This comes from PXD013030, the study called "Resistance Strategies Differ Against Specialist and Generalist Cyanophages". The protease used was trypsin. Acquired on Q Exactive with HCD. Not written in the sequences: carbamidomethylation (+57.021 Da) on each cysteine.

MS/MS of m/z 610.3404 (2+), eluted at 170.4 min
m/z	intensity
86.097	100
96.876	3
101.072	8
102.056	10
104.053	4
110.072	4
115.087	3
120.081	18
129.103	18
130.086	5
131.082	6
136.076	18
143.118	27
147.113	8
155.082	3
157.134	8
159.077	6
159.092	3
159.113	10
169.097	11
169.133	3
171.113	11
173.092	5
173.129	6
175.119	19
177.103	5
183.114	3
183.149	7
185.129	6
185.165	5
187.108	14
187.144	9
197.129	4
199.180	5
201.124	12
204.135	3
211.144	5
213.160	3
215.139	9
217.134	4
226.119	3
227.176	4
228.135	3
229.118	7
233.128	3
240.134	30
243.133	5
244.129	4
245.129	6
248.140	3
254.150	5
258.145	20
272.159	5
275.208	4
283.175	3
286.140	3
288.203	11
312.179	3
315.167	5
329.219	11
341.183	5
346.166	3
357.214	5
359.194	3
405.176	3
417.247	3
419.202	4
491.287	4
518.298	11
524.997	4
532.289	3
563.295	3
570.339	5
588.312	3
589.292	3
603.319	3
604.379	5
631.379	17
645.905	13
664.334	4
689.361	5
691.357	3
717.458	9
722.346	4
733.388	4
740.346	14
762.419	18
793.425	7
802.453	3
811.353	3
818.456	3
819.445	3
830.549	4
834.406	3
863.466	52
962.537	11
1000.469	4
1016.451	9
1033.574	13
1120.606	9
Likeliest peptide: VSAVTMITELR (secure, 99%)
Elemental formula: C52H94N14O17S
Error: +1.7 ppm
Intensity explained: 59%
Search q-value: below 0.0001
Measured neutral mass: 1218.666 Da
Order not shown by the fragments: none
Peak labels:
ion	m/z
y1 +R	175.119
y2 +L	288.203
y3 +E	417.247
y4 +T	518.298
y5 +I	631.379
y6 +M	762.419
y7 +T	863.466
y8 +V	962.537
y9 +A	1033.574
y10 +S	1120.606
b2 +VS	187.108
b3 +A	258.145
b4 +V	357.214
b2-18	169.097
b3-18	240.134
a2	159.113
a4	329.219
int. SA-28	131.082
int. AV-28	143.118
int. SA	159.077
int. AV	171.113
int. VT-28	173.129
int. VT-18	183.114
int. IT-28	187.144
int. IT-18	197.129
int. VT	201.124
int. IT	215.139
int. EL	243.133
int. AVT-18	254.150
int. AVT	272.159
int. SAVT	359.194
imm(L/I)	86.097
imm(E)	102.056
imm(M)	104.053